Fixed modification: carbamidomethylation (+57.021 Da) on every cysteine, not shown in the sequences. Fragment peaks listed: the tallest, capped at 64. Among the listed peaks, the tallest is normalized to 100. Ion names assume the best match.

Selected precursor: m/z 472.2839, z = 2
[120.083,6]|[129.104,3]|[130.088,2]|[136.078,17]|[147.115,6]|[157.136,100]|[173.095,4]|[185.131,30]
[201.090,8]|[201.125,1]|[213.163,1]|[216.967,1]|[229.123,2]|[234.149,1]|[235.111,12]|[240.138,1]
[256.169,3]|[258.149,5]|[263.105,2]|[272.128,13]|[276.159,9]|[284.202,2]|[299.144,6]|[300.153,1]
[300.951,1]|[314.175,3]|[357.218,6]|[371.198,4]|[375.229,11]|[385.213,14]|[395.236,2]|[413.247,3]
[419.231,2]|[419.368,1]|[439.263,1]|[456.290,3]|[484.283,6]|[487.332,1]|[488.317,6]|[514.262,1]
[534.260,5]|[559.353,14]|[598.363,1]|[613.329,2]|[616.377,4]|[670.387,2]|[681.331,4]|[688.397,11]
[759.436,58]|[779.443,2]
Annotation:
* 147.115 = y1
* 276.159 = y2
* 375.229 = y3
* 488.317 = y4
* 559.353 = y5
* 688.397 = y6
* 759.436 = y7
* 185.131 = b2
* 256.169 = b3
* 385.213 = b4
* 129.104 = y1-H2O
* 130.088 = y1-NH3
* 258.149 = y2-H2O
* 357.218 = y3-H2O
* 670.387 = y6-H2O
* 779.443 = b8-H2O
* 157.136 = a2
* 173.095 = int AE-CO
* 201.090 = int AE
* 201.125 = int VE-CO
* 213.163 = int LV
* 229.123 = int VE
* 272.128 = int AEA
* 284.202 = int ALV
* 314.175 = int IAE
* 413.247 = int EALV
Putative peptide: AIAEALVEK - 0.99
Molecular formula: C42H74N10O14
Precursor mass error: +15.5 ppm
Source protein: Arginine--tRNA ligase (argS, A0A2X0RJB0)
Neutral mass: 942.553 Da

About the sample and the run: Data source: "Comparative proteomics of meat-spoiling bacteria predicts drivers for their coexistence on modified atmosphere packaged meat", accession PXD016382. Recorded for this sample: material: bacterial cells; medium: meat simulation medium; time: exponential growth phase. Enzymatic digestion was performed using trypsin. Spectra were recorded on Q Exactive HF-X using HCD fragmentation.